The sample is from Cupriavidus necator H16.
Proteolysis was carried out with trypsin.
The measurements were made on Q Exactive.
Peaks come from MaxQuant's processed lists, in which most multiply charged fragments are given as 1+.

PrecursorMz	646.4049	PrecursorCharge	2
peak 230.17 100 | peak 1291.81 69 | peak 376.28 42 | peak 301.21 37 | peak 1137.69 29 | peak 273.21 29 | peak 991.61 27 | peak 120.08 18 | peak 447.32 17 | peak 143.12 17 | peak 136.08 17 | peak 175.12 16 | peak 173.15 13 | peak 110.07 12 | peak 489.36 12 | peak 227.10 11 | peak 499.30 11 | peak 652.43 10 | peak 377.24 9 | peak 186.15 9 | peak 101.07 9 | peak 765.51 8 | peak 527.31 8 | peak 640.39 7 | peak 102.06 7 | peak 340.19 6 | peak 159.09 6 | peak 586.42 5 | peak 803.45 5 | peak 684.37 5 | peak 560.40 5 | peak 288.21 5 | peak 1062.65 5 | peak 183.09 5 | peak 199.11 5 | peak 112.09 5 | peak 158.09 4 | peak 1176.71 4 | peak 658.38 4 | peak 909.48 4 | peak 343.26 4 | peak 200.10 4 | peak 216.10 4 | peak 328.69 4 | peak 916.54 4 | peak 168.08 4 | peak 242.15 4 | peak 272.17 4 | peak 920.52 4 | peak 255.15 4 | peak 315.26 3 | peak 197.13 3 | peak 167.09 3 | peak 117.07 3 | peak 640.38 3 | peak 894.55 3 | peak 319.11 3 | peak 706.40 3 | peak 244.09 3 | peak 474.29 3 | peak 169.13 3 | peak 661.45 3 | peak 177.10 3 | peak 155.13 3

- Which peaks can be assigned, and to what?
  376.28 [y1]; 489.36 [y2]; 652.43 [y3]; 765.51 [y4]; 894.55 [y5]; 991.61 [y6]; 301.21 [b1]; 527.31 [b3]; 640.39 [b4]; 803.45 [b5]; 916.54 [b6]; 273.21 [a1]; 1291.81 [prec]; 340.19 [PEL internal]; 102.06 [immonium E]; 136.08 [immonium Y]; 230.17 [intact tag]

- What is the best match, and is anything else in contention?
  {"[+229.1629]-APELYLK[+229.1629]": "99%"}